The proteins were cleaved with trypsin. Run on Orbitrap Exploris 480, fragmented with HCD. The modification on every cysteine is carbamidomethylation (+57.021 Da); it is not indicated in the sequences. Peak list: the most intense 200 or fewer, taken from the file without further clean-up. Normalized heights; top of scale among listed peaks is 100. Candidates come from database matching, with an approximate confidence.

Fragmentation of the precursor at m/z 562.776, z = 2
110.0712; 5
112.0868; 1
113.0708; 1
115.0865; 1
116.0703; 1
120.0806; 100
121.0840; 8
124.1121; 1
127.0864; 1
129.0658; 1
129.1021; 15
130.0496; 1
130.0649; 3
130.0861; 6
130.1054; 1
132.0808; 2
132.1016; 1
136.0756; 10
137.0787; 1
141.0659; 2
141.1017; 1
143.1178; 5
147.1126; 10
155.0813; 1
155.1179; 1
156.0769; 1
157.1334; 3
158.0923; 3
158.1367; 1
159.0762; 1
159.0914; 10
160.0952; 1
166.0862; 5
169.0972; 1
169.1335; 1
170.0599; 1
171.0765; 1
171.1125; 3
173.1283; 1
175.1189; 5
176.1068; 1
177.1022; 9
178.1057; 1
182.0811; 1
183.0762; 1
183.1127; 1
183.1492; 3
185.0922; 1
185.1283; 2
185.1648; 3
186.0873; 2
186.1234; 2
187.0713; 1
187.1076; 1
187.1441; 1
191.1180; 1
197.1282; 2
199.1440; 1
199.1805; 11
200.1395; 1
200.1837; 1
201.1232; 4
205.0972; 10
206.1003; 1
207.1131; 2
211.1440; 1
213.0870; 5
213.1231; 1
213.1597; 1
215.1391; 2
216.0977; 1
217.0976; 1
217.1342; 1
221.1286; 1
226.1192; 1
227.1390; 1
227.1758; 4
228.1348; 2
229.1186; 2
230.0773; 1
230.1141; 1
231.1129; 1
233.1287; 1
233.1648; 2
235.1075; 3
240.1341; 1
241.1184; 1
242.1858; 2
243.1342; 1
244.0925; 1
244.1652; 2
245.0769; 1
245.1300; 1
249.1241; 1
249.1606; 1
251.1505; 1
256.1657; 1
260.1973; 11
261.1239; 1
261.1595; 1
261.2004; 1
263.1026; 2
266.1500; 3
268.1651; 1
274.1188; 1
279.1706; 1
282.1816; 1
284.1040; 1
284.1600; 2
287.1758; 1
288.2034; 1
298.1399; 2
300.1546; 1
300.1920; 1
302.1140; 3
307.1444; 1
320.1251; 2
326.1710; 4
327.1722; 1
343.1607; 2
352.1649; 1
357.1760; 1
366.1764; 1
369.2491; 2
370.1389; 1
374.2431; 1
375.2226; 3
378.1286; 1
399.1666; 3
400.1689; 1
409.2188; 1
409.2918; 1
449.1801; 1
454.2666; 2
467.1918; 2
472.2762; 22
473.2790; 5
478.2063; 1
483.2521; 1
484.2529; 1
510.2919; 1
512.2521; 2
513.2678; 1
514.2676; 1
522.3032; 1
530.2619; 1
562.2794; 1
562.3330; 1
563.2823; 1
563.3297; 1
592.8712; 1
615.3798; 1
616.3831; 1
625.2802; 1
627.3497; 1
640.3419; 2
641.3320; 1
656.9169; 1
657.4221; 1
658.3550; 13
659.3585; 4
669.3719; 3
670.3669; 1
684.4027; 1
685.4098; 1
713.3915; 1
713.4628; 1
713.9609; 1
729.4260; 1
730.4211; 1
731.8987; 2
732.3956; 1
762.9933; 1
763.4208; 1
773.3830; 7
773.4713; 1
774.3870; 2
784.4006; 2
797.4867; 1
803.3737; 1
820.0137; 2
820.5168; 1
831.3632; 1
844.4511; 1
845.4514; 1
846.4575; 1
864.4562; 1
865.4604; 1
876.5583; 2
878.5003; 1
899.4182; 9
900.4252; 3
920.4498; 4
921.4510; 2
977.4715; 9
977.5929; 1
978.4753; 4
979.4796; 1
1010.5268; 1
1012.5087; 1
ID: FGFDWPDLK, 99%
Molecular formula: C56H73N11O14; Calculated monoisotopic mass: 1123.5338 Da; Intensity explained: 57%; Backbone bonds with an ion: 8 of 8; Residues whose order the peaks leave open: none
Ion assignments: F immonium (120.0806); y4 (472.2762); y1-18 (129.1021); y5 (658.3550); y2 (260.1973); W immonium (159.0914); b2 (205.0972); y1 (147.1126); y8 (977.4715); a2 (177.1022); F immonium 13C (121.0840); y6 (773.3830); y1-17 (130.0861); y4 13C (473.2790); internal PD (213.0870); y8 13C (978.4753); y5 13C (659.3585); internal PDL (326.1710); internal DL-28 (201.1232); y7 (920.4498); y3 (375.2226); internal FD-28 (235.1075); internal DW (302.1140); internal DWP (399.1666); y6 13C (774.3870); y4-18 (454.2666); internal FD (263.1026); y2-18 (242.1858); internal GFD (320.1251); internal WPDL (512.2521); b4 (467.1918); internal DL (229.1186); y5-18 (640.3419); y7 13C (921.4510); internal DW-28 (274.1188); y5-17 (641.3320); y2 13C (261.2004); W immonium 13C (160.0952); b3 (352.1649); y8 13C2 (979.4796); b2 13C (206.1003); internal PD-28 (185.0922); b4-18 (449.1801); internal PDL 13C (327.1722); internal DWP 13C (400.1689); a2 13C (178.1057)